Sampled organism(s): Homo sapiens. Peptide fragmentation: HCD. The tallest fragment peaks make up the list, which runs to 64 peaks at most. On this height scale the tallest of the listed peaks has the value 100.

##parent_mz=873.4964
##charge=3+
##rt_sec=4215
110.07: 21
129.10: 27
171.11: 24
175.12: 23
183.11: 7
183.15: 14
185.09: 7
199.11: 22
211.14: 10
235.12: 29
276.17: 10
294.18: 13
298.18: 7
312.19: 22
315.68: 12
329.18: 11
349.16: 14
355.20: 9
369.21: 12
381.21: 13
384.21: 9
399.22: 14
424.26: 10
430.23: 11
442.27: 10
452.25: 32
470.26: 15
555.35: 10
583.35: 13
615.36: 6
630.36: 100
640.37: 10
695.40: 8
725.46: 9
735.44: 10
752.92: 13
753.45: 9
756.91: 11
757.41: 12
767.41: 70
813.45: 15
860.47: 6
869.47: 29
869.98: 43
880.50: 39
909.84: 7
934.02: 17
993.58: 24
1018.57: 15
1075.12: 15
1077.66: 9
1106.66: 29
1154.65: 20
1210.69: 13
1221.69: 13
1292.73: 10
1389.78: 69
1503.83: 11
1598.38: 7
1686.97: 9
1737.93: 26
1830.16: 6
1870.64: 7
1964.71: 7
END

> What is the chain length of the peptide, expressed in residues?
It has 25 residues.

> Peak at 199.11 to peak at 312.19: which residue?
The gap amounts to 113.08; the matching residue is leucine or isoleucine (L/I) at residue mass 113.08.

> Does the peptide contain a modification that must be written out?
No, nothing to report.

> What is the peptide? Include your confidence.
* TPLSALGLKPHNPADILLHPTGVTR | confident

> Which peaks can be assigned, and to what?
imm H at 110.07, a(2) at 171.11, y(1) at 175.12, int PL-CO at 183.15, b(2) at 199.11, int PL at 211.14, int PH at 235.12, y(2) at 276.17, b(3)-H2O at 294.18, int PLS at 298.18, b(3) at 312.19, y(6)(2+) at 315.68, int SALG at 329.18, int PHN at 349.16, int PTGV at 355.20, int PLSA at 369.21, b(4)-H2O at 381.21, y(7)(2+) at 384.21, b(4) at 399.22, a(5) at 442.27, b(5)-H2O at 452.25, b(5) at 470.26, a(6) at 555.35, b(6) at 583.35, b(12)(2+) at 615.36, y(6) at 630.36, b(7) at 640.37, y(13)(2+) at 695.40, b(8)-H2O at 735.44, b(8) at 753.45, b(15)(2+) at 756.91, b(15)(2+) M+1 at 757.41, y(7) at 767.41, b(16)(2+) at 813.45, y(16)-H2O(2+) at 860.47, y(16)(2+) at 869.47, y(16)(2+) M+1 at 869.98, y(8) at 880.50, y(9) at 993.58, y(19)(2+) at 1018.57, y(20)(2+) at 1075.12, y(10) at 1106.66, y(23)(2+) at 1210.69, y(11) at 1221.69, y(12) at 1292.73, y(13) at 1389.78, y(14) at 1503.83, y(16) at 1737.93